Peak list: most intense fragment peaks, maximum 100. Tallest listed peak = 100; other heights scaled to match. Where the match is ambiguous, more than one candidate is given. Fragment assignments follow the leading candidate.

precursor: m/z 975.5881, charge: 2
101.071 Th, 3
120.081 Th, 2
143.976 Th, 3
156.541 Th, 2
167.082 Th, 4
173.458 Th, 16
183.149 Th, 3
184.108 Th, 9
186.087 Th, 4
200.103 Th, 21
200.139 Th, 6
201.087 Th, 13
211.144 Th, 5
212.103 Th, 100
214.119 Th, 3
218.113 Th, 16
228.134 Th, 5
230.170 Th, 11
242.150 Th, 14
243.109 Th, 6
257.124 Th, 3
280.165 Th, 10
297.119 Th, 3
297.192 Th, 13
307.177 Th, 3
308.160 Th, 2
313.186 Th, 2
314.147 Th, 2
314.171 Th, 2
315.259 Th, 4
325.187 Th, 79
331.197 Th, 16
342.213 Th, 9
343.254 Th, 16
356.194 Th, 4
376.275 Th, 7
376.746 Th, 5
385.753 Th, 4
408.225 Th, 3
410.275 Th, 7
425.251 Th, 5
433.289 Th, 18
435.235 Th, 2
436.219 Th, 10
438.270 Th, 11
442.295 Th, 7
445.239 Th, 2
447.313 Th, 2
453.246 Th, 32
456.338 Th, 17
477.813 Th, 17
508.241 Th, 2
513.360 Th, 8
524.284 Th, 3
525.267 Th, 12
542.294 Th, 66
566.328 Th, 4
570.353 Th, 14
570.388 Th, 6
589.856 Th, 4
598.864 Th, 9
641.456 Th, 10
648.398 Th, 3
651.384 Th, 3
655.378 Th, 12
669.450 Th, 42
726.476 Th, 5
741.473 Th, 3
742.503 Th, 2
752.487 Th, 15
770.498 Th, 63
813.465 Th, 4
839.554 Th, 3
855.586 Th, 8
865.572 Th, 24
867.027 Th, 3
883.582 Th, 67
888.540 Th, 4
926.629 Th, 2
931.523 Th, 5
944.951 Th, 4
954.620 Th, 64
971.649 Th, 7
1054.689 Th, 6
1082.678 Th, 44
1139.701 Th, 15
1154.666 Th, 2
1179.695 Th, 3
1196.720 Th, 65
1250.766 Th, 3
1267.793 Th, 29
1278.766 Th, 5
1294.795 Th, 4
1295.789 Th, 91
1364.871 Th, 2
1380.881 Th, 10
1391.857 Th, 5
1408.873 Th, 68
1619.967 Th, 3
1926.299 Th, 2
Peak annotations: 212.103 int. PN; 1295.789 b12; 325.187 int. LPN; 1408.873 b13; 883.582 b7; 542.294 y5; 1196.720 b11; 954.620 b8; 770.498 b6; 1082.678 b9; 669.450 b5; 453.246 int. PNIQ; 1267.793 a12; 865.572 b7-H2O; 200.103 y2-H2O; 456.338 b2; 218.113 y2; 331.197 y3; 343.254 b1; 1139.701 b10; 752.487 b6-H2O; 242.150 int. IQ; 201.087 y2-NH3; 655.378 y6; 525.267 y5-NH3; 230.170 intact tag; 438.270 int. LPNI; 1380.881 a13; 641.456 a5; 184.108 int. PN-CO; 855.586 a7; 513.360 b3; 1054.689 a9; 570.388 b4; 243.109 int. QGG; 200.139 int. NI-CO; 1391.857 b13-NH3; 1278.766 b12-NH3; 228.134 int. NI; 211.144 int. LP; 315.259 a1; 356.194 int. NIQ; 186.087 int. QG; 101.071 imm Q; 183.149 int. LP-CO; 1179.695 b11-NH3; 1619.967 b15; 214.119 int. GGV; 257.124 int. AQG; 742.503 a6; 314.147 int. AQGG; 926.629 a8; 313.186 y3-H2O; 445.239 y4; 314.171 y3-NH3
First choice: (+229.16)-LLGGVTIAQGGVLPNIQA (prob. 99%)
Mods: a TMT 6/10/11-plex tag on the N-terminus; Precursor mass error: +5.3 ppm; Matched intensity: 82%; Bond coverage: 16 of 17; Neutral mass: 1949.162 Da; Cleavage: one end was not made by the enzyme; Residues the ladder does not order: Q17-A18

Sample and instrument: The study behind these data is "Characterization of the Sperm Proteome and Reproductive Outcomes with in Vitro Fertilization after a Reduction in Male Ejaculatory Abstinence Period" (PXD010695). Organism(s): Homo sapiens. The sample: material: sperm from semen; clinical group: normal. The digesting enzyme was trypsin. Spectra were acquired by HCD fragmentation; the instrument was Orbitrap Fusion.